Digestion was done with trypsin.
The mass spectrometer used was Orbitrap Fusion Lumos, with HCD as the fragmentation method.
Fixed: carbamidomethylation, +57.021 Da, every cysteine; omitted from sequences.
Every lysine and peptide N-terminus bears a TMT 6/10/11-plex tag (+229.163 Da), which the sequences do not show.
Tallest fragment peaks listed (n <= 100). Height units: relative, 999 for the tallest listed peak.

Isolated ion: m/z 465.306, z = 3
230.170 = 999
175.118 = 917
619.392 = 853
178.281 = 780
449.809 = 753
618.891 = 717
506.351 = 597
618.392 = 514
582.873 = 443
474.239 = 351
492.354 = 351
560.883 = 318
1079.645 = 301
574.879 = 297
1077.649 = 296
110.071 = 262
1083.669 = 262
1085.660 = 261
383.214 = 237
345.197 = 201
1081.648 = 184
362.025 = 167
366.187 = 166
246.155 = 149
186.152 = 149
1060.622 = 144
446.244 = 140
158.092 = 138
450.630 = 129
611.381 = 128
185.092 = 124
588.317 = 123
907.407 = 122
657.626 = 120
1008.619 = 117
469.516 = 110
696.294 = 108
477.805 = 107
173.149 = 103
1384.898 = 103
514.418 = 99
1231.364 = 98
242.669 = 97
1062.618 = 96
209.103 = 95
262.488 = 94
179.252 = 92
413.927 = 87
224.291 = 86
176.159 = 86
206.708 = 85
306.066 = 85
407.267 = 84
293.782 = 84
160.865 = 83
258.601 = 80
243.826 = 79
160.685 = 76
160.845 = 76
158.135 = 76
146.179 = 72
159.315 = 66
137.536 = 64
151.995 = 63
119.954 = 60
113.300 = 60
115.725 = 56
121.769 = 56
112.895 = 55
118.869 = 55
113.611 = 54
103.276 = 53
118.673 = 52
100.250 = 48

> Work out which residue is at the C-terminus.
R = arginine.

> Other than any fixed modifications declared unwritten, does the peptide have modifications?
No.

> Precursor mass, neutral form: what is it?
1392.896 Da, calculated as (m/z − 1.00728) × 3.

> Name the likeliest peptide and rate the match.
PITKIHAR
Est. probability: 99%
Runners-up: none found

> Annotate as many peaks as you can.
110.07: Imm-H
158.09: y1-NH3
175.12: y1
230.17: tag ion
246.16: y2
366.19: y3-NH3
383.21: y3
449.81: b4++
477.81: y6++
506.35: b5++
574.88: b6++

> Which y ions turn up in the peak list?
y1, y2, y3 and y6.

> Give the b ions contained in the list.
b4, b5 and b6.